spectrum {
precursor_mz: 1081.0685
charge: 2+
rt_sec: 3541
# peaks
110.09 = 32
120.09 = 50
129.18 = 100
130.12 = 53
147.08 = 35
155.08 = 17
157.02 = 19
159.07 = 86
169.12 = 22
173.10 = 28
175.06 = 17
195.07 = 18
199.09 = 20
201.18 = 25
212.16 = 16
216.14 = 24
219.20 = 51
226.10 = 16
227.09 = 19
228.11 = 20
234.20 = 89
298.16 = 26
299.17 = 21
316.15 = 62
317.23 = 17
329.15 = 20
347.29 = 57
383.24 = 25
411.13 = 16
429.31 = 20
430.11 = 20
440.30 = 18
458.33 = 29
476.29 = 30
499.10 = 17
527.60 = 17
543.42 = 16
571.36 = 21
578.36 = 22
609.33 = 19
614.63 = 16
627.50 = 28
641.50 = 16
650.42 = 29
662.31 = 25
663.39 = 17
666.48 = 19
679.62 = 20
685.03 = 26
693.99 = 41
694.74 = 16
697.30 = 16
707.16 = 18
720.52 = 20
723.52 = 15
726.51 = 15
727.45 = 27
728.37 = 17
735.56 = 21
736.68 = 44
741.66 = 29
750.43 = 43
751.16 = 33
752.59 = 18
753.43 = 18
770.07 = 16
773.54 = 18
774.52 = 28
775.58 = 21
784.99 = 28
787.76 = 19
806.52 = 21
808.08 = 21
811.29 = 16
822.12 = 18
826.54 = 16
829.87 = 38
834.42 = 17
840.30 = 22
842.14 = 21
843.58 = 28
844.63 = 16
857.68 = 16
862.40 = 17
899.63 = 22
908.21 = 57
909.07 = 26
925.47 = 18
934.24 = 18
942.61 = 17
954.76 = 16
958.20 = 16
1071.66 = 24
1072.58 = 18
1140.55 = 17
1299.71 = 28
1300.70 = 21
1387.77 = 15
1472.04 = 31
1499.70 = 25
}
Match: FVKGDARPAEIDSLWEISK
Match probability: 0.99
Monoisotopic mass: 2160.1215 Da
Mass error: +0.4 ppm
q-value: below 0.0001
Protein match: NADH dehydrogenase [ubiquinone] flavoprotein 1, mitochondrial (Ndufv1, Q91YT0)
Organism: Mus musculus
Observed mass: 2160.122 Da
Residues whose order the peaks leave open: F1-V2, K3-D5, A6-R7, P8-A9, I11-D12
Peak assignments: 129.18: y1-H2O; 147.08: y1; 159.07: Imm-W; 216.14: y2-H2O; 219.20: a2; 234.20: y2; 347.29: y3 or a3; 458.33: y4-H2O; 476.29: y4; 662.31: y5; 693.99: b13++; 750.43: b14++; 774.52: b7; 808.08: y14++; 843.58: a8 or b15++; 862.40: y7; 908.21: b16++; 942.61: b9; 958.20: y17++; 1071.66: b10; 1072.58: b10 M+1; 1299.71: b12; 1300.70: b12 M+1; 1387.77: y12

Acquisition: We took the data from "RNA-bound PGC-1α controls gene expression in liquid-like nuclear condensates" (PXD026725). Taxonomy: Mus musculus. The enzyme used for digestion was trypsin. Fragment tolerance: 0.5 m/z.